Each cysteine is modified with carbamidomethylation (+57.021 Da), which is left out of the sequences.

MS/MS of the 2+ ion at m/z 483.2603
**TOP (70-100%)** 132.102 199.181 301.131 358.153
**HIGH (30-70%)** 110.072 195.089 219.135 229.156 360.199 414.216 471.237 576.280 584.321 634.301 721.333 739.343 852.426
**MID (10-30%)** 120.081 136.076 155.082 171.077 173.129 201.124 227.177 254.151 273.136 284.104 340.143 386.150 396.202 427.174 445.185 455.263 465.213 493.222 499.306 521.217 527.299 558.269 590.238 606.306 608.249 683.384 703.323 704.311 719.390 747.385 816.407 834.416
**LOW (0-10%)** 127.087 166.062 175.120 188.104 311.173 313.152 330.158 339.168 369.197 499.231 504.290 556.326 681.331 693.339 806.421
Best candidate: ILYHGYSL
Match probability: 99%
Lower-ranked matches: none close
Mods: none | Elemental formula: C47H68N10O12 | Precursor error: +4.4 ppm | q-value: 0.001 | Taxon: Homo sapiens
Peak assignments: 110.072 is imm H | 132.102 is y1 | 136.076 is imm Y | 195.089 is internal HG | 199.181 is a2 | 201.124 is y2-H2O | 219.135 is y2 | 227.177 is b2 | 273.136 is internal YH-CO | 301.131 is internal YH | 358.153 is internal YHG | 414.216 is internal LYH | 445.185 is internal HGYS | 471.237 is internal LYHG | 499.306 is a4 | 521.217 is internal YHGY | 527.299 is b4 | 556.326 is a5 | 558.269 is y5-H2O | 576.280 is y5 | 584.321 is b5 | 719.390 is a6 | 721.333 is y6-H2O | 739.343 is y6 | 747.385 is b6 | 806.421 is a7 | 816.407 is b7-H2O | 834.416 is b7 | 852.426 is y7

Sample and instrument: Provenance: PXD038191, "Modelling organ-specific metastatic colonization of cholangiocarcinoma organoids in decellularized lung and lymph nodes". The sample originates from Homo sapiens. Recorded for this sample: material: decellularized lung tissue. The enzyme used for digestion was trypsin. Mass spectrometer Orbitrap Fusion Lumos, fragmentation HCD.